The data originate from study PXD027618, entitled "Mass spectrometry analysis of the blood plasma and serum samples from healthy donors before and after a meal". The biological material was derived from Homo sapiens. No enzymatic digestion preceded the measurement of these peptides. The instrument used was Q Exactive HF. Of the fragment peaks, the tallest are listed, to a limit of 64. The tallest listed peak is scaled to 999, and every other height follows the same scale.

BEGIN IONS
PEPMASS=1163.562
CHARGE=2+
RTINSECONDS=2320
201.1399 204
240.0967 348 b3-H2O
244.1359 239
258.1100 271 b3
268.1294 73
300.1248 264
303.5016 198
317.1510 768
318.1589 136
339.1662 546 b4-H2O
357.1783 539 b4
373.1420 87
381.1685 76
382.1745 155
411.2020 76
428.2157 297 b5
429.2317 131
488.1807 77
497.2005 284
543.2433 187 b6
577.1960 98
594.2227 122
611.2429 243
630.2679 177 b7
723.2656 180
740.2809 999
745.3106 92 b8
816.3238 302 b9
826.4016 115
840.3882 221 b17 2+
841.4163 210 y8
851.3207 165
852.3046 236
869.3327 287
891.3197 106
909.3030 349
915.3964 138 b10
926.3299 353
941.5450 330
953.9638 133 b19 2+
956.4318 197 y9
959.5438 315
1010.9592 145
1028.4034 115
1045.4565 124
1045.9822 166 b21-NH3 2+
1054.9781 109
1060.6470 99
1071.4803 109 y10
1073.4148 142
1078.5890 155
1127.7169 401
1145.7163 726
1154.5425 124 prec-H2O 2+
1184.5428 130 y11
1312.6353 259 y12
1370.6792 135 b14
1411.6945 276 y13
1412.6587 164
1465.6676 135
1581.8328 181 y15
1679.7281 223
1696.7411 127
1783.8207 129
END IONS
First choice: [Acetyl]-AGSVADSDAVVKLDDGHLNNSLS, probability 99%
Calculated monoisotopic mass: 2325.1084 Da | Backbone bonds with an ion: 15 of 22 | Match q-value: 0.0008 | Species: Homo sapiens | Stretches of unproven order: A1-S3, G16-H17, L18-N19, N20-S23